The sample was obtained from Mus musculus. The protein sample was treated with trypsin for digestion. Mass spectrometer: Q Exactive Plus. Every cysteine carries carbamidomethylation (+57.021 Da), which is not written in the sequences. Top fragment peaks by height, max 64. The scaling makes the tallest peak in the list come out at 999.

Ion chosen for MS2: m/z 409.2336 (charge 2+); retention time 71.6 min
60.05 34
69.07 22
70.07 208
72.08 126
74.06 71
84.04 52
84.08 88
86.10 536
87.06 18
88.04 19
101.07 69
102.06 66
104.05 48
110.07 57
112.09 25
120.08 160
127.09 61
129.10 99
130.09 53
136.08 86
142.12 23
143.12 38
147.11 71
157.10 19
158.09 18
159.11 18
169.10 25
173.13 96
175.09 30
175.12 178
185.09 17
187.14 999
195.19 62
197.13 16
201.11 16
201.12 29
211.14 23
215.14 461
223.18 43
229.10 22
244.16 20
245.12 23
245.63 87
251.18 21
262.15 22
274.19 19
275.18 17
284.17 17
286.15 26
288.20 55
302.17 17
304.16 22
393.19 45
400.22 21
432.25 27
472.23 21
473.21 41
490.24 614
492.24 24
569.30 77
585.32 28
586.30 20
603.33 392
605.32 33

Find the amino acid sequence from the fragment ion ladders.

Neutral mass 816.453 Da (precursor m/z 409.2336, 2+).

Series: y; read from: C-terminus; start: water plus a proton (19.018):
y1 175.12: +156.10 = R
y2 262.15: +87.03 = S
y3 393.19: +131.04 = M
y4 490.24: +97.05 = P
y5 603.33: +113.09 = L/I
Taking the last y ion from MH+ leaves 214.13 = tentatively L/I + T, order unknown

The steps fix {214.13}LPMSR, where a mass stands for residues that they leave open. Mass does not tell L from I, so L stands for either.

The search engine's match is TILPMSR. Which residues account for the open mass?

- TI: calculated 214.132, observed 214.13
Peptide mass: 816.453 Da (calculated).

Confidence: near certain
Labelled peaks:
| m/z | ion |
|---|---|
| 60.05 | immonium S |
| 70.07 | immonium P |
| 74.06 | a1+ |
| 86.10 | immonium L/I |
| 104.05 | immonium M |
| 112.09 | immonium R-NH3 |
| 158.09 | y1-NH3+ |
| 175.12 | y1+ |
| 187.14 | a2+ |
| 197.13 | b2-H2O+ |
| 201.11 | int(PM-CO) |
| 211.14 | int(LP) |
| 215.14 | b2+ |
| 229.10 | int(PM) |
| 245.12 | y2-NH3+ |
| 245.63 | y4++ |
| 262.15 | y2+ |
| 302.17 | y5++ |
| 393.19 | y3+ |
| 400.22 | precursor-H2O++ |
| 472.23 | y4-H2O+ |
| 473.21 | y4-NH3+ |
| 490.24 | y4+ |
| 585.32 | y5-H2O+ |
| 586.30 | y5-NH3+ |
| 603.33 | y5+ |